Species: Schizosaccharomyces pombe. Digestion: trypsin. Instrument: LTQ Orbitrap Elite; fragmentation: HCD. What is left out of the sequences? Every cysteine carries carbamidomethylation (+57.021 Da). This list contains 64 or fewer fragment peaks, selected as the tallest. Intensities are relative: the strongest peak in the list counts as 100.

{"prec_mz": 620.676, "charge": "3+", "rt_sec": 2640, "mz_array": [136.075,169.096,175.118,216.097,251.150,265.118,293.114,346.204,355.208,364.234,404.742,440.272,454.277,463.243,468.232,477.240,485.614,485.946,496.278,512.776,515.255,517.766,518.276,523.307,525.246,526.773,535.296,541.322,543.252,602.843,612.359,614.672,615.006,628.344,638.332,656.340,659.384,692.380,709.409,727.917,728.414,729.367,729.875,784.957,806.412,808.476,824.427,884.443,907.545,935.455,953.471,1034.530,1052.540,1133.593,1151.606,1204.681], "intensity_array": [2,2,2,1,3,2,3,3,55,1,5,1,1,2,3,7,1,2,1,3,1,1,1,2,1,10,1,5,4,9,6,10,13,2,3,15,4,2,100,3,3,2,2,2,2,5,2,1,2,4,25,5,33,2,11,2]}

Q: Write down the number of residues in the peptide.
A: Length: 16 residues.

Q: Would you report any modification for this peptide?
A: No modifications to list.

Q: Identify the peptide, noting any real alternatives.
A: EYLHLPAEVVPATHKR, probability 99%

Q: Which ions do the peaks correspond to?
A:
709.409	y6
355.208	y6^2
1052.540	b9
953.471	b8
656.340	b5
615.006	precursor-18^3 iso1
1151.606	b10
526.773	b9^2
614.672	precursor-18^3
602.843	y11^2
477.240	b8^2
612.359	y5
808.476	y7
404.742	y7^2
541.322	y4
1034.530	b9-18
543.252	b4
935.455	b8-18
659.384	y12^2
728.414	y13^2 iso1
468.232	b8-18^2
293.114	b2
638.332	b5-18
727.917	y13^2
251.150	int LH
346.204	y6-18^2
265.118	a2
523.307	y4-18
169.096	int PA
485.946	y13^3 iso1
175.118	y1
1133.593	b10-18
628.344	a5
824.427	b7
692.380	y6-17
806.412	b7-18
907.545	y8
1204.681	y11
136.075	immonium Y
485.614	y13^3
440.272	y3
364.234	int LHL
496.278	int PAEVV
535.296	int PATHK
454.277	y8^2
517.766	b9-18^2
525.246	b4-18